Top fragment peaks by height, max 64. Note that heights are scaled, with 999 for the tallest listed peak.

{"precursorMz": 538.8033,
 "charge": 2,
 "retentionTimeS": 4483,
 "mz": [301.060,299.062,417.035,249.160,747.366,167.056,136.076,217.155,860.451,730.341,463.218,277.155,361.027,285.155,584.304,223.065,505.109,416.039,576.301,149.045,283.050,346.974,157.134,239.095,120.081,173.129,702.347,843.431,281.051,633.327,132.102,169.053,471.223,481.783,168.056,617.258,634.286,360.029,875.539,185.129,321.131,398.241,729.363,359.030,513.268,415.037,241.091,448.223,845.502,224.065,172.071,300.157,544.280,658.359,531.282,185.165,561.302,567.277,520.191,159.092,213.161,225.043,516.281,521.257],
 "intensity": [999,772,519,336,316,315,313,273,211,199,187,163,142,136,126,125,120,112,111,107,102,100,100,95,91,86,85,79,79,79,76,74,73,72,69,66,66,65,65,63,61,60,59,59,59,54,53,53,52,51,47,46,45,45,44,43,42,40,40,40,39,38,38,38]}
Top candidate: YIADIGNIVV - high, 99%
Elemental formula: C50H81N11O15; Backbone bonds with an ion: 6 of 9
Assigned peaks: 136.076 is immonium Y | 217.155 is y2+ | 249.160 is a2+ | 277.155 is b2+ | 285.155 is internal-IGN | 300.157 is internal-IAD | 398.241 is internal-IGNI | 463.218 is b4+ | 576.301 is b5+ | 633.327 is b6+ | 729.363 is b7-H2O+ | 730.341 is b7-NH3+ | 747.366 is b7+ | 843.431 is b8-NH3+ | 860.451 is b8+

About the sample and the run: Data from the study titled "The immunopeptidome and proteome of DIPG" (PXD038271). Organism(s): Homo sapiens. Sample details: strain: SU-DIPG27; material: cultured cells; health: diffuse intrinsic pontine glioma; medium: tumor stem medium; extract: HLA-A2 peptide pull-down (BB7.2); method: Q Exactive Plus, nanoLC-MS/MS DDA. Enzyme field: none; sample not digested. The method of fragmentation was HCD.